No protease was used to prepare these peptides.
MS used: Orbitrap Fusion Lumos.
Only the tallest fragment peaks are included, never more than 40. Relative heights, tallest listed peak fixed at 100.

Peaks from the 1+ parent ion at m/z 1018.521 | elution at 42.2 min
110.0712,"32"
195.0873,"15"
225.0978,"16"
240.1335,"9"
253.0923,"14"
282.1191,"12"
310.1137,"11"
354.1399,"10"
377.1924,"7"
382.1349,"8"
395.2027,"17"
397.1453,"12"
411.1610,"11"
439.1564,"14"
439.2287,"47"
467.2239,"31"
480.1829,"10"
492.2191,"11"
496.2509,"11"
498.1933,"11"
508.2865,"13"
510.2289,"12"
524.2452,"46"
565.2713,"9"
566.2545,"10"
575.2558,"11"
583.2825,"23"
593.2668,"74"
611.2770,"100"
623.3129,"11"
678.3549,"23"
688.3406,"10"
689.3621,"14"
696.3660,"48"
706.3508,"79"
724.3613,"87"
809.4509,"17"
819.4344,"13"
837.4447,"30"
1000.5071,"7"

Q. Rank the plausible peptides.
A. ITDHGSLIY
Confidence in the match: 0.99

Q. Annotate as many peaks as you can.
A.
689.36  y6+
467.22  b4+
524.25  b5+
611.28  b6+
724.36  b7+
837.44  b8+
593.27  b6-H2O+
706.35  b7-H2O+
819.43  b8-H2O+
439.23  a4+
496.25  a5+
583.28  a6+
696.37  a7+
809.45  a8+
1000.51  precursor-H2O+
195.09  internal HG
225.10  internal DH-CO
253.09  internal DH
282.12  internal HGS
310.11  internal DHG
354.14  internal TDH
395.20  internal HGSL
397.15  internal DHGS
411.16  internal TDHG
110.07  H immonium

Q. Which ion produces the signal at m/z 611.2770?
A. Peak at m/z 611.2770, assigned b6+: the first 6 residues (ITDHGS), charge 1+.

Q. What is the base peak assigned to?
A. m/z 611.2770 is identified as b6+, representing the first 6 residues (ITDHGS), charge 1+.